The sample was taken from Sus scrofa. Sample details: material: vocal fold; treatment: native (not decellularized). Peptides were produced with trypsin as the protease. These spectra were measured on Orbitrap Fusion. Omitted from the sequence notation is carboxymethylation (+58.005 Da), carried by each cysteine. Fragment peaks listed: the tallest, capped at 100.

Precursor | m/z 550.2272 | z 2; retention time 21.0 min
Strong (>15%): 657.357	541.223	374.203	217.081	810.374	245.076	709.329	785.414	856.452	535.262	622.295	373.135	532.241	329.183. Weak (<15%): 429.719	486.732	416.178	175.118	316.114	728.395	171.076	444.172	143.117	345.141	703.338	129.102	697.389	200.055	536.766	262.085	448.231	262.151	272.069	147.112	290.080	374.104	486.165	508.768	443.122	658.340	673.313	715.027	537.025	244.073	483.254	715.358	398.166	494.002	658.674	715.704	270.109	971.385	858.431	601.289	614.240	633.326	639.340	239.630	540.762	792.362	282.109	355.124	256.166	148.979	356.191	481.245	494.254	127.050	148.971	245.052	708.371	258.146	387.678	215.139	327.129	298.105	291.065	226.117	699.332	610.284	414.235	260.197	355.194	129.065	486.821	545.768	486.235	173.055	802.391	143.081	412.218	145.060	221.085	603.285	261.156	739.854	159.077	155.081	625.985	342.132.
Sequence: QCTSSSWSR
ID confidence: almost certain
Modified residues: only the fixed ones; Theoretical neutral mass: 1098.4400 Da; Precursor mass error: -0.2 ppm; Bond coverage: 8 of 8; Residues whose order the peaks leave open: none
Annotated peaks:
- 175.118: y1
- 262.151: y2
- 448.231: y3
- 535.262: y4
- 622.295: y5
- 709.329: y6
- 810.374: y7
- 971.385: y8
- 290.080: b2
- 792.362: y7-18
- 272.069: b2-18
- 374.104: b3-17
- 262.085: a2
- 541.223: p-18(2+)